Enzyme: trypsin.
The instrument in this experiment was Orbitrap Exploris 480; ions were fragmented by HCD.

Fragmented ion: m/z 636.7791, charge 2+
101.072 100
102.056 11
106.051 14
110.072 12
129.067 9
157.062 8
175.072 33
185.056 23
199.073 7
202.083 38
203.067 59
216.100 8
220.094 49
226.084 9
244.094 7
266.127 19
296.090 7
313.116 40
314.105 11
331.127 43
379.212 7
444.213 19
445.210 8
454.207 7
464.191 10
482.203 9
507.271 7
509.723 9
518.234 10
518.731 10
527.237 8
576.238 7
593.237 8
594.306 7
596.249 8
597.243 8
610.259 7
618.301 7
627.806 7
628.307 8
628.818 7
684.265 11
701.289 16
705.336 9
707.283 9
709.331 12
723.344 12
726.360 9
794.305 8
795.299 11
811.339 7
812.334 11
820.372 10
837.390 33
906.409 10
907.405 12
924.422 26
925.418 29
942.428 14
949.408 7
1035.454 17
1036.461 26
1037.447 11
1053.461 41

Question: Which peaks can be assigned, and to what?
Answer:
106.051 y1
220.094 y2
701.289 y6
942.428 y8
203.067 b2
331.127 b3
444.213 b4
709.331 b6
837.390 b7
924.422 b8
1053.461 b9
527.237 b9^2+
202.083 y2-18
684.265 y6-17
811.339 y7-18
185.056 b2-18
313.116 b3-18
820.372 b7-17
906.409 b8-18
907.405 b8-17
454.207 b8-17^2+
1035.454 b9-18
518.234 b9-18^2+
175.072 a2
216.100 SQ internal
226.084 EN-18 internal
244.094 EN internal
266.127 QH internal
379.212 LQH internal
482.203 HQSE internal
507.271 QLQH internal
101.072 immonium Q
102.056 immonium E
110.072 immonium H
518.731 b9-18^2+ isotope
925.418 b8 isotope

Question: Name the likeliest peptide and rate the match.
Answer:
#1 DSQLQHQSENS [0.99]

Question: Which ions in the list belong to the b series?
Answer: b2, b3, b4, b6, b7, b8 and b9.

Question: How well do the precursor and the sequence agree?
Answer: Theoretical m/z = 636.7762, thus error = +4.6 ppm.

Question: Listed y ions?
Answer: y1, y2, y6 and y8.